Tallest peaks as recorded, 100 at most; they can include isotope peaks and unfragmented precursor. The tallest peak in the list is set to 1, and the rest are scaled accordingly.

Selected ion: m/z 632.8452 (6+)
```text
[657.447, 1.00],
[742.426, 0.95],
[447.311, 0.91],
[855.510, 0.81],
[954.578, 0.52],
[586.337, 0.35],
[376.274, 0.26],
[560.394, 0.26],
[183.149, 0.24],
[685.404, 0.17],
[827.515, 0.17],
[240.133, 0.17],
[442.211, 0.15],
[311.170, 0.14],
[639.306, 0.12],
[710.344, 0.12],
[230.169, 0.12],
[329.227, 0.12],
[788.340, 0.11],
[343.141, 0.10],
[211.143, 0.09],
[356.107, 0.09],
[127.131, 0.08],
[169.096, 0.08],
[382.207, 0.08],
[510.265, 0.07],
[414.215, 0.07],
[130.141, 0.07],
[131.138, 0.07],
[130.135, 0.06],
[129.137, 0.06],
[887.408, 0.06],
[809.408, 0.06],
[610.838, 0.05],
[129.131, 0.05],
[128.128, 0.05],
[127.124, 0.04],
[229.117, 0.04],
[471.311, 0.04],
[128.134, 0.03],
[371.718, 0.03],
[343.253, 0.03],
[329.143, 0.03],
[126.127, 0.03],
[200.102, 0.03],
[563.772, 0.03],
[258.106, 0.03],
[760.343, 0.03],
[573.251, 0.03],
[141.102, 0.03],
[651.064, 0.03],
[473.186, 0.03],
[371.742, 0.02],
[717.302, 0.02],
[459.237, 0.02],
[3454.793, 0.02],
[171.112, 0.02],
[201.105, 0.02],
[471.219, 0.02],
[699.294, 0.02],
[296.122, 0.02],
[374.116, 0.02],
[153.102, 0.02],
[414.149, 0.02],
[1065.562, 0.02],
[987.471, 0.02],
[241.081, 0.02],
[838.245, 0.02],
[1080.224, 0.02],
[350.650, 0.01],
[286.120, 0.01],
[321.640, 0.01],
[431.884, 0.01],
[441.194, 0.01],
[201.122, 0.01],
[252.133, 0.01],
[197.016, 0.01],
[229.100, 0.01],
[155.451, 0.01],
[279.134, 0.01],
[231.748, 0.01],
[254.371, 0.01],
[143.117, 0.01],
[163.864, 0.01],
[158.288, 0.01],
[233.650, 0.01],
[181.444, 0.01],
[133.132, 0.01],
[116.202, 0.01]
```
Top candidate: [+229.1629]-IQDVGLVPMGGVMSGAVPAAAAQEAVEEDIPIAK[+229.1629], probability 90%
PTMs: a TMT 6/10/11-plex tag on the N-terminus and a TMT 6/10/11-plex tag on K34; Chemical formula: C161[13C]8H281N39[15N]2O52S2; Matched intensity: 87%; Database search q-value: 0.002; Source protein: Large ribosomal subunit protein bL12m (MRPL12, P52815); Protein positions: 92-125; Organism: Homo sapiens; Observed mass: 3791.028 Da; Residues whose order the peaks leave open: P8-I30
Marked peaks: y4 = 657.447; b5 = 742.426; y2 = 447.311; b6 = 855.510; b7 = 954.578; b3 = 586.337; y1 = 376.274; y3 = 560.394; int IP-CO = 183.149; b4 = 685.404; a6 = 827.515; int PAA = 240.133; int PMGGV = 442.211; int PAAA = 311.170; cleaved tag = 230.169; y4^2 = 329.227; int PMGG = 343.141; int IP = 211.143; int EED-H2O = 356.107; reporter ion = 127.131; int PA = 169.096; int PAAAA = 382.207; int PAAAAQ = 510.265; reporter ion = 130.141; reporter ion = 131.138; reporter ion = 130.135; reporter ion = 129.137; reporter ion = 129.131; reporter ion = 128.128; reporter ion = 127.124; int VE = 229.117; b2 = 471.311; reporter ion = 128.134; b1 = 343.253; int AQE = 329.143; reporter ion = 126.127; int AQ = 200.102; int QE = 258.106; int PMGGVM = 573.251; int PA-CO = 141.102; int VEED = 473.186; int GL = 171.112; int PM-CO = 201.105; int EED = 374.116; int PMG = 286.120; int VE-CO = 201.122; int PM = 229.100; int GL-CO = 143.117

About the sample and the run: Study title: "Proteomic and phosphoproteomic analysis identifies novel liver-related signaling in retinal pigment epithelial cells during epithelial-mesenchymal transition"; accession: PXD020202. The sample was taken from Homo sapiens. Sample details: strain: hiPSC-derived retinal pigment epithelium (from IMR-90 fibroblast iPSCs); material: cells. Enzyme used for proteolysis: trypsin. MS used: Q Exactive. The software merged each recognised isotope cluster into one peak at charge 1.